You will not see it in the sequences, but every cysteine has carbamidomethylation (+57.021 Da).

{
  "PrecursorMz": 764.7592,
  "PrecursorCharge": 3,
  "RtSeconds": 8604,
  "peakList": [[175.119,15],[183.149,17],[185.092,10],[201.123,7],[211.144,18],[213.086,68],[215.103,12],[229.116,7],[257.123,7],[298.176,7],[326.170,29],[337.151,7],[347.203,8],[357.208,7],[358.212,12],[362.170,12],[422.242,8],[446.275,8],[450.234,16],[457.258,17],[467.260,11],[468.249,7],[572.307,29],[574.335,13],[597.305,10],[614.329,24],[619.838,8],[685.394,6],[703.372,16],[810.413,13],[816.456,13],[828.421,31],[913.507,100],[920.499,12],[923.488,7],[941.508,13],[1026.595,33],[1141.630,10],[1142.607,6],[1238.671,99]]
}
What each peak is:
- y1 +R, 175.12
- y3 +TA, 347.20
- y4 +V, 446.28
- y5 +Q, 574.34
- y6 +E, 703.37
- y7 +L, 816.46
- y8 +P, 913.51
- y8^2+, 457.26
- y9 +L, 1026.60
- y10 +D, 1141.63
- y11 +P, 1238.67
- y11^2+, 619.84
- b3 +QGA, 257.12
- b5 +PL, 467.26
- b6 +F, 614.33
- b8 +VD, 828.42
- b9 +L, 941.51
- b4-NH3, 337.15
- b5-NH3, 450.23
- b6-NH3, 597.31
- b8-H2O, 810.41
- int PL-CO, 183.15
- int PD-CO, 185.09
- int VT, 201.12
- int PL, 211.14
- int PD, 213.09
- int VD, 215.10
- int DL, 229.12
- int LPD, 326.17
- int PLF, 358.21
- int FVD, 362.17
- int PLFVD, 572.31
- int PLFVDL, 685.39
Leading candidate: QGAPLFVDLLPDLPLEQVTAR
How sure: firm, 99%
Theoretical neutral mass: 2291.2525 Da | Precursor mass error: +1.4 ppm | Bonds covered: 15 of 20 | Protein's organism: Ruegeria pomeroyi | Measured neutral mass: 2291.256 Da | Residues the ladder does not order: Q1-A3, P4-L5, V7-D8, T19-A20

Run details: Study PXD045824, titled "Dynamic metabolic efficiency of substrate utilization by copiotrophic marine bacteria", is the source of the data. Organisms in this study: Alteromonas macleodii and Ruegeria pomeroyi DSS-3. The sample: strain: DSS-3; material: cells; medium: glucose + acetate. Peptides were generated by digestion with trypsin. Note that the instrument was Orbitrap Fusion.